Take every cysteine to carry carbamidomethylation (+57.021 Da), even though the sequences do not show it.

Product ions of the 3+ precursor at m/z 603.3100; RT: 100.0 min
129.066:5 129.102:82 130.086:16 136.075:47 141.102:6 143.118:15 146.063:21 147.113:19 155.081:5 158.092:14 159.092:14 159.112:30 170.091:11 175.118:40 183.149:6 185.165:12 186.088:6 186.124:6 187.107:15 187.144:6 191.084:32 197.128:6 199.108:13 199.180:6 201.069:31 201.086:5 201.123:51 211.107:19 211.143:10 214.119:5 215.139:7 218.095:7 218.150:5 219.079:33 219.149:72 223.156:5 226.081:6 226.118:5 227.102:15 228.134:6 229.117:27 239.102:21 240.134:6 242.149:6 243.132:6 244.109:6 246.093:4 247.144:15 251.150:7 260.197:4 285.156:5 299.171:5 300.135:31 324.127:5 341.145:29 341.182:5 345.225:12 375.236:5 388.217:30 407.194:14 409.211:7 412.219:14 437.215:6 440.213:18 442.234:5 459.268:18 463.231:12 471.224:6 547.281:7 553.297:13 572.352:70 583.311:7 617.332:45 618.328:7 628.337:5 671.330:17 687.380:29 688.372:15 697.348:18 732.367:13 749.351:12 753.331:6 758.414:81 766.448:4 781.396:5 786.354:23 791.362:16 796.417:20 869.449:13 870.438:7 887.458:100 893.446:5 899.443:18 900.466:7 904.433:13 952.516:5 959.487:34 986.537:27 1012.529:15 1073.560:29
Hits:
#1 [+43.0058]-ELALHQSVEADINGLR, probability 90%
Modified residues: carbamylation on the N-terminus
Elemental formula: C76H126N24O27
Monoisotopic mass: 1806.9224 Da
Precursor mass error: -7.9 ppm
Intensity explained: 26%
Protein: Keratin, type I cytoskeletal 27 (KRT27, Q7Z3Y8)
Position in protein: 180-195
Measured neutral mass: 1806.908 Da
Stretches of unproven order: E1-Q6, G14-L15
Ions assigned: y1-NH3 at 158.092 | y1 at 175.118 | internal ING at 285.156 | y3 at 345.225 | y4 at 459.268 | y5 at 572.352 | y6 at 687.380 | b13++ at 732.367 | y7 at 758.414 | y8-H2O at 869.449 | y8-NH3 at 870.438 | y8 at 887.458 | y9 at 986.537 | y10 at 1073.560

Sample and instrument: The sample analysed here came from Homo sapiens. Conditions of this sample: material: colon mucosa biopsy (sigmoid); clinical group: healthy control; method: nanoLC C18, Q Exactive Plus, positive DDA, label-free. How were the ions fragmented? By HCD.